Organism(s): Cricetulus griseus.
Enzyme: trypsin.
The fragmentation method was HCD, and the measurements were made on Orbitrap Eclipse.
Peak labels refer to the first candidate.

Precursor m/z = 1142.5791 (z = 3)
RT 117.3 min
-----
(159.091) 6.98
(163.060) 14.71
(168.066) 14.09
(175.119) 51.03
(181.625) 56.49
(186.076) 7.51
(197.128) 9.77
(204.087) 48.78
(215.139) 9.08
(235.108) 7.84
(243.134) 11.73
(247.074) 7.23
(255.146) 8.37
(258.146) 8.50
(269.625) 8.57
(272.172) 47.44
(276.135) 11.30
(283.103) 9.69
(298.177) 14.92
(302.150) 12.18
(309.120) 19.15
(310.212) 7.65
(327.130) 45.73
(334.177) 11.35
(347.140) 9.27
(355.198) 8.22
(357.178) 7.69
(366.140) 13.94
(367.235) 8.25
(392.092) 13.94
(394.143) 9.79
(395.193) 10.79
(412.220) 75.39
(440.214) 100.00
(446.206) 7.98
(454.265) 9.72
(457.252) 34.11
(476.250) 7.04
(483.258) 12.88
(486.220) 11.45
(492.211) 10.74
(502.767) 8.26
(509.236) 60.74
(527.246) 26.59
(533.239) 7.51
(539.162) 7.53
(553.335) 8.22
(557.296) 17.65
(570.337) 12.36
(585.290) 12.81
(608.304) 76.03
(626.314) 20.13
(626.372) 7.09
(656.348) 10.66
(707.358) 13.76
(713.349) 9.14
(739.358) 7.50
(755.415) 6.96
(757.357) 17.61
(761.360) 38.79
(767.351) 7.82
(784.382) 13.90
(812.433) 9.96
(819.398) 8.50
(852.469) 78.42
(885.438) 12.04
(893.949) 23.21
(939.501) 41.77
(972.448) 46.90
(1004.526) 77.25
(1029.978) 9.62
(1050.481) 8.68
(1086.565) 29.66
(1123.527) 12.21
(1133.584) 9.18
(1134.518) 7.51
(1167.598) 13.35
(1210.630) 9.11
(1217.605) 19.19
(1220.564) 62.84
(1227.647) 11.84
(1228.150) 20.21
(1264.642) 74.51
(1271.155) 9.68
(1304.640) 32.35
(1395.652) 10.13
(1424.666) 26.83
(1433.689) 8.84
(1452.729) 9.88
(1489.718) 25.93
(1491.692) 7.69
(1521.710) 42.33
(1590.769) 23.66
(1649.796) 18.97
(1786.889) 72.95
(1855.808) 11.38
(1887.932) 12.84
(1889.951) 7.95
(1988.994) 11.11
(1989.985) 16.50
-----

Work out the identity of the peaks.
440.214 (b4), 852.469 (y8), 608.304 (b6-H2O), 412.220 (a4), 1786.889 (y17), 509.236 (b5-H2O), 175.119 (y1), 272.172 (y2), 972.448 (b9), 327.130 (b3), 939.501 (y9), 457.252 (y4), 1304.640 (y12), 1086.565 (y10), 527.246 (b5), 1489.718 (y14), 1590.769 (y15), 893.949 (y17²⁺), 1228.150 (y24²⁺ iso1), 626.314 (b6), 1217.605 (y11), 309.120 (b3-H2O), 757.357 (b7), 1989.985 (y19 iso1), 298.177 (int(SPL)), 483.258 (int(PVTGQ)), 1887.932 (y18), 570.337 (y5), 885.438 (y17-NH3²⁺), 1227.647 (y24²⁺), 334.177 (y6-NH3²⁺), 1988.994 (y19), 197.128 (int(PV)), 1271.155 (y25²⁺), 347.140 (int(MQS)), 258.146 (int(GVT)), 255.146 (y2-NH3), 367.235 (int(PLVG)), 355.198 (int(PVTG)), 446.206 (int(SVMQ)), 235.108 (int(FS)), 310.212 (int(PLV)), 755.415 (y7)

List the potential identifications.
(pyro)-QTNISVMQSPLVGVTTPVTGQSMFSPANIGQPR
Chance of being right: 99%